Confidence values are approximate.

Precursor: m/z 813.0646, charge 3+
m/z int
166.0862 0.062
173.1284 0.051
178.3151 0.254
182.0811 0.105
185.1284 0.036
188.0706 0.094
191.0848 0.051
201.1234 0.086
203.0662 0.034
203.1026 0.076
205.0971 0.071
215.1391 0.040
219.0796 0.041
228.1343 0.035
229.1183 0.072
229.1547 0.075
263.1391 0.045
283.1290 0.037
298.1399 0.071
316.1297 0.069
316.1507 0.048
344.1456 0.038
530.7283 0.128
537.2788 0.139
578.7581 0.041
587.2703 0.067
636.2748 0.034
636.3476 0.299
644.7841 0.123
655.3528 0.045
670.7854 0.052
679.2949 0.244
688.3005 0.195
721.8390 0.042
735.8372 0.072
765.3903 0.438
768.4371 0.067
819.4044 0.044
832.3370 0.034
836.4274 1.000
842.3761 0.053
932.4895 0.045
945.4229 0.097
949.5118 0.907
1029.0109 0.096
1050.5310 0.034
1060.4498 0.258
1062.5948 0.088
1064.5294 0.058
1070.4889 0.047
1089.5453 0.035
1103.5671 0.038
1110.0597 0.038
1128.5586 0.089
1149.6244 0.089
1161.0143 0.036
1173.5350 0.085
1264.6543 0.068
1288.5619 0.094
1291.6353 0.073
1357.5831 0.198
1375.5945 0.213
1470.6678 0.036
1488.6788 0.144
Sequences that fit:
#1 SMDNNRNLDLDSIIAEVRAQY (0.99)
Molecular formula: C101H165N31O37S
Precursor error: +0.7 ppm
Matched intensity: 82%
Cleavages seen: 15 of 20
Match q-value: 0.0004
Precursor neutral mass: 2436.172 Da
Residues the ladder does not order: S1-M2, D3-N7
Peak labels:
* 182.08 = y1
* 537.28 = y4
* 636.35 = y5
* 765.39 = y6
* 836.43 = y7
* 949.51 = y8
* 1062.59 = y9
* 1149.62 = y10
* 1264.65 = y11
* 1110.06 = y19(2+)
* 219.08 = b2
* 832.34 = b7
* 945.42 = b8
* 1060.45 = b9
* 530.73 = b9(2+)
* 1173.54 = b10
* 587.27 = b10(2+)
* 1288.56 = b11
* 644.78 = b11(2+)
* 1375.59 = b12
* 688.30 = b12(2+)
* 1488.68 = b13
* 1029.01 = b18(2+)
* 1064.53 = b19(2+)
* 1128.56 = b20(2+)
* 819.40 = y7-NH3
* 932.49 = y8-NH3
* 578.76 = b10-NH3(2+)
* 636.27 = b11-NH3(2+)
* 1357.58 = b12-H2O
* 679.29 = b12-H2O(2+)
* 1470.67 = b13-H2O
* 735.84 = b13-H2O(2+)
* 191.08 = a2
* 173.13 = internal SI-CO
* 185.13 = internal IA
* 201.12 = internal SI
* 203.07 = internal DS
* 228.13 = internal NL
* 229.12 = internal LD
* 298.14 = internal LDS-H2O
* 316.15 = internal LDS
* 344.15 = internal DLD

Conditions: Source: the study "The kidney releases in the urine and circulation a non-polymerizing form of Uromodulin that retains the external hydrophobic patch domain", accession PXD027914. Species of origin: Homo sapiens. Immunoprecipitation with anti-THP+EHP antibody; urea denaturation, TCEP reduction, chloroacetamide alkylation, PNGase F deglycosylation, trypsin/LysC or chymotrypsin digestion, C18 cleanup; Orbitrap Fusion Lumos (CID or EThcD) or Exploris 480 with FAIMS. Sample details: method: Orbitrap Fusion Lumos, chymotrypsin digest, EThcD. Proteolysis: chymotrypsin. The technique used to fragment the peptides was HCD.